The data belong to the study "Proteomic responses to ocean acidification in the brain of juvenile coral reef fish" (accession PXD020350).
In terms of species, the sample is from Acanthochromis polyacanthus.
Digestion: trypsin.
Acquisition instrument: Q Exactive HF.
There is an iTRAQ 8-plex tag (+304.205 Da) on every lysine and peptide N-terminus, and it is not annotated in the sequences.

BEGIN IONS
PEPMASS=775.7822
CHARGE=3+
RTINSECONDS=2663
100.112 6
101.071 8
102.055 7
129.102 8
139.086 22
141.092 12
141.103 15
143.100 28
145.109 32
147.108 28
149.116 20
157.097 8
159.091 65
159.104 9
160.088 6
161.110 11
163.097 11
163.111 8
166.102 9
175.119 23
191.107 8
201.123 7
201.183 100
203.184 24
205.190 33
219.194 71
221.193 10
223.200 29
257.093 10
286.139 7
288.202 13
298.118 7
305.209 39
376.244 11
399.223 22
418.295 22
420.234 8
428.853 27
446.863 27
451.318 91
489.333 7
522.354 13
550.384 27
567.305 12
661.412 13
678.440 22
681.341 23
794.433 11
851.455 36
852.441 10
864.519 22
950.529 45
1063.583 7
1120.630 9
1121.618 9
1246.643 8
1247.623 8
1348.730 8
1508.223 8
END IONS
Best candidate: FDNIGVLGLDLWQVK, very strong, 99%
Modified residues: only the fixed ones
Chemical formula: C95[13C]14H173N25[15N]2O28
Calculated mass: 2324.3354 Da
Explained intensity: 38%
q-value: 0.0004
Observed mass: 2324.325 Da
Matched peaks:
ion	m/z
y1 +K	451.32
y2 +V	550.38
y3 +Q	678.44
y4 +W	864.52
b2 +FD	567.31
b3 +N	681.34
b4 +I	794.43
b5 +G	851.46
b6 +V	950.53
b8 +LG	1120.63
b10 +LD	1348.73
y3-NH3	661.41
internal GLD	286.14
internal LGLD	399.22
immonium Q	101.07
immonium W	159.09
whole tag	305.21